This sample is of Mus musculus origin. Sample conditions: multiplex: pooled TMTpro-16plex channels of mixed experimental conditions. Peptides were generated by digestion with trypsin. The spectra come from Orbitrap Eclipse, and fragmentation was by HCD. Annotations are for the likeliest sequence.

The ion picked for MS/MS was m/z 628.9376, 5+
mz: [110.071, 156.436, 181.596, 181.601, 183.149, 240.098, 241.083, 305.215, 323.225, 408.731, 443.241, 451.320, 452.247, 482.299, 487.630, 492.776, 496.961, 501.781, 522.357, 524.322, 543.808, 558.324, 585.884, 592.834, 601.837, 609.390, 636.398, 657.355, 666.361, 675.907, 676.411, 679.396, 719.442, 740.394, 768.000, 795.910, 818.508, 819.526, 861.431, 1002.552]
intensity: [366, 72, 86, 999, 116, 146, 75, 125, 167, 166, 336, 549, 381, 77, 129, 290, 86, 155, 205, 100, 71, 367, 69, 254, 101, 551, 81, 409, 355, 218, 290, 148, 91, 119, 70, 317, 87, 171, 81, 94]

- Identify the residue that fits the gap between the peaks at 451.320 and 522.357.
  Observed difference: 71.037. Matching residue: alanine (A). Residue mass: 71.037.

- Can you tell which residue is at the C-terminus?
  Lysine, symbol K.

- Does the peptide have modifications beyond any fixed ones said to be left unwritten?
  Yes, report a TMTpro tag on the N-terminus and a TMTpro tag on K23.

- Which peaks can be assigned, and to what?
  451.320 is y1 +K(tmtpro), 522.357 is y2 +A, 609.390 is y3 +S, 819.526 is y5 +PL, 679.396 is b4, 408.731 is b5^2+ +H, 452.247 is b6^2+ +S, 1002.552 is b7 +V, 501.781 is b7^2+, 558.324 is b8^2+ +L, 601.837 is b9^2+ +S, 666.361 is b10^2+ +E, 795.910 is b12^2+ +MQ, 861.431 is b13^2+ +M, 443.241 is b6-18^2+, 492.776 is b7-18^2+, 592.834 is b9-18^2+, 657.355 is b10-18^2+, 110.071 is immonium H, 305.215 is intact tag

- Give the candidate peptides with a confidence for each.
  (tmtpro)-SSISHSVLSEMQMIEQETPLSAK(tmtpro) (99%)